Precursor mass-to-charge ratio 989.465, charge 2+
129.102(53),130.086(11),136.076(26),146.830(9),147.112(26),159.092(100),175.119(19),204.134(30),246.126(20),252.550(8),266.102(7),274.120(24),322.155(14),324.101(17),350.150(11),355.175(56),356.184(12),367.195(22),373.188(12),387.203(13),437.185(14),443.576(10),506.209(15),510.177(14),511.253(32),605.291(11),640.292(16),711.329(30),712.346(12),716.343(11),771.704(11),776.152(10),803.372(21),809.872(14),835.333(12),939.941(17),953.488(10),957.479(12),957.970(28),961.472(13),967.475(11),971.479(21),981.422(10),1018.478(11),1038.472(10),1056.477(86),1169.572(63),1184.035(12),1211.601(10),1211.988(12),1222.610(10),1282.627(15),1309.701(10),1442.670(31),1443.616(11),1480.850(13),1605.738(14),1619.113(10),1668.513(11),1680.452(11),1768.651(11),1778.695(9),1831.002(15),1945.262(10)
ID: VSWYC[Carbamidomethyl]ILGC[Carbamidomethyl]KAEGSYGK
Confidence: very high
Chemical formula: C88H132N22O26S2
Matched intensity: 65%
Cleavages seen: 12 of 16
Measured neutral mass: 1976.915 Da
Order not shown by the fragments: S2-W3, G8-K10, G13-S14
Labelled peaks:
129.102(53) <y1-H2O>,130.086(11) <y1-NH3>,136.076(26) <immonium Y>,146.830(9) <n/a>,147.112(26) <y1>,159.092(100) <immonium W>,175.119(19) <n/a>,204.134(30) <y2>,246.126(20) <n/a>,252.550(8) <n/a>,266.102(7) <n/a>,274.120(24) <int SW>,322.155(14) <int WY-CO>,324.101(17) <int YC[Carbamidomethyl]>,350.150(11) <int WY>,355.175(56) <b3-H2O>,356.184(12) <n/a>,367.195(22) <y3>,373.188(12) <b3>,387.203(13) <int C[Carbamidomethyl]IL>,437.185(14) <int SWY>,443.576(10) <n/a>,506.209(15) <n/a>,510.177(14) <int WYC[Carbamidomethyl]>,511.253(32) <y5>,605.291(11) <n/a>,640.292(16) <y6>,711.329(30) <y7>,712.346(12) <n/a>,716.343(11) <n/a>,771.704(11) <n/a>,776.152(10) <n/a>,803.372(21) <y14^2+>,809.872(14) <n/a>,835.333(12) <n/a>,939.941(17) <y16^2+>,953.488(10) <n/a>,957.479(12) <n/a>,957.970(28) <n/a>,961.472(13) <b8-H2O>,967.475(11) <n/a>,971.479(21) <n/a>,981.422(10) <n/a>,1018.478(11) <n/a>,1038.472(10) <y10-H2O>,1056.477(86) <y10>,1169.572(63) <y11>,1184.035(12) <n/a>,1211.601(10) <n/a>,1211.988(12) <n/a>,1222.610(10) <n/a>,1282.627(15) <y12>,1309.701(10) <n/a>,1442.670(31) <y13>,1443.616(11) <n/a>,1480.850(13) <n/a>,1605.738(14) <y14>,1619.113(10) <n/a>,1668.513(11) <n/a>,1680.452(11) <n/a>,1768.651(11) <n/a>,1778.695(9) <n/a>,1831.002(15) <n/a>,1945.262(10) <n/a>

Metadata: The sample: run type: standard. Spectra were acquired by HCD fragmentation. Sample: chemically synthesised peptides.